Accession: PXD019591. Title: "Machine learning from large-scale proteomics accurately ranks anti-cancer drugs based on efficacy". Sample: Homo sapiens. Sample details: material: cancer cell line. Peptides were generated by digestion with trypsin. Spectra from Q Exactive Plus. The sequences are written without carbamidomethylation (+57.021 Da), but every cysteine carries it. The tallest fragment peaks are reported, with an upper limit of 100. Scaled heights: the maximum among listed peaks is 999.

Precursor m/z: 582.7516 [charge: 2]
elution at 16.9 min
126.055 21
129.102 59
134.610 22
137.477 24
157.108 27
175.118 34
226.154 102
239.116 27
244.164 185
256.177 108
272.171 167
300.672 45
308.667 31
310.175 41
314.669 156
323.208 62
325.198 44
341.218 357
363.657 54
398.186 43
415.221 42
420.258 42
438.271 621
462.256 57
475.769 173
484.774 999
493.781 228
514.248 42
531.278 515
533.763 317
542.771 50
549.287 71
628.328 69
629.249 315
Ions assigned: y2 +PK at 244.164; y3 +P at 341.218; y4 +P at 438.271; b2 +RV at 256.177; y1-H2O at 129.102; y2-H2O at 226.154; y3-H2O at 323.208; y4-H2O at 420.258; b3-H3PO4 at 325.198; b4-H3PO4 at 462.256; b5-H3PO4 at 629.249; b6-H3PO4 2+ at 363.657; precursor-H3PO4 2+ at 533.763
Call: RVS[+79.9663]HS[+79.9663]PPPK
Confidence in the match: 99%
PTMs: phosphorylation on S3 and phosphorylation on S5
Chemical formula: C44H75N15O18P2
Matched intensity: 45%
Protein: Serine/arginine repetitive matrix protein 1 (SRRM1, Q8IYB3)
Residues: 634-642